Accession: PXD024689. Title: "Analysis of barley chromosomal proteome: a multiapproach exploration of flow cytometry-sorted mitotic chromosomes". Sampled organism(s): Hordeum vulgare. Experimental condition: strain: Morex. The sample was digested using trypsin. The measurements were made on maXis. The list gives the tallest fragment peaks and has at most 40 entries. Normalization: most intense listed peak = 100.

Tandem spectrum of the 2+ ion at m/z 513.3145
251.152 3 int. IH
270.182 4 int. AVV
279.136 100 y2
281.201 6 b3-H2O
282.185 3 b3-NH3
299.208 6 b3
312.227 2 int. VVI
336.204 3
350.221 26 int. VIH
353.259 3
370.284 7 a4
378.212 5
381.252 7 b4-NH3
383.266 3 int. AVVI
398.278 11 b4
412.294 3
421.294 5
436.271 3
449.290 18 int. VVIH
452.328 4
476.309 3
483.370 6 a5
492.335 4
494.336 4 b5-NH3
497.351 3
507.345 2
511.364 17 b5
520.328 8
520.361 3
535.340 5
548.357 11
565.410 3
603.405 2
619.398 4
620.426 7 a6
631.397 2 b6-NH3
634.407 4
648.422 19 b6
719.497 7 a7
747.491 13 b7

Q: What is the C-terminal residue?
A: Y, tyrosine.

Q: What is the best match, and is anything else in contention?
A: KAVVIHVPY, probability 98%

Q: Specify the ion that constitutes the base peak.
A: m/z 279.136, ion y2, the last 2 residues (PY), charge 1+.